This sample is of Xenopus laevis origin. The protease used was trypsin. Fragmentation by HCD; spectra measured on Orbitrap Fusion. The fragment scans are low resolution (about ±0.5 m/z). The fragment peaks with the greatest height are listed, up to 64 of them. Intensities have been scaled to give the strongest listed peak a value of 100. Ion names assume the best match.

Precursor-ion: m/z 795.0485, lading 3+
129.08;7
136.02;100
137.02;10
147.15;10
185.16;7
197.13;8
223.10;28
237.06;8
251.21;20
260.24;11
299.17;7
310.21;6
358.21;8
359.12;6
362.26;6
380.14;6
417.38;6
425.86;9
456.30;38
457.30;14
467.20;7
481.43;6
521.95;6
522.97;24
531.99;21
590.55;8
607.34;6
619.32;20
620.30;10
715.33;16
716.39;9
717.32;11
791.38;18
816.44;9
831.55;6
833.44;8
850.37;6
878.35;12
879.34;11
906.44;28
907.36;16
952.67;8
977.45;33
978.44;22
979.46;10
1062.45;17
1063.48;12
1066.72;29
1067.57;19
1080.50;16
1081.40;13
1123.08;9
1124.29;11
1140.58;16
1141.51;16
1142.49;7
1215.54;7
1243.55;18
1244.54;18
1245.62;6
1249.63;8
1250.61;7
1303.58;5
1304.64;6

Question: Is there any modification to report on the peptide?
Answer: Negative.

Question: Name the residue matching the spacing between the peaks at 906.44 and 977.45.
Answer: The step is 71.01; alanine (A) has residue mass 71.04 and matches it.

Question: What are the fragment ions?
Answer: {"147.15": "y1", "260.24": "y2", "456.30": "y4", "619.32": "y5", "310.21": "y5++", "791.38": "y7", "906.44": "y8", "977.45": "y9", "1140.58": "y10", "1303.58": "y11", "185.16": "b2", "715.33": "b6", "358.21": "b6++", "878.35": "b7", "1080.50": "b9", "1243.55": "b10", "129.08": "y1-H2O", "717.32": "y6-NH3", "816.44": "b14-H2O++", "850.37": "a7", "1062.45": "b18++ or b9-H2O", "136.02": "Y immonium", "457.30": "y4 isotope", "620.30": "y5 isotope", "907.36": "y8 isotope", "978.44": "y9 isotope", "1081.40": "b9 isotope"}

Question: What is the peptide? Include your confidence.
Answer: IARDMQYTTYYADGDYPVIK
Reliability: near certain

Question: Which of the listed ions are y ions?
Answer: y1, y2, y4, y5, y7, y8, y9, y10 and y11.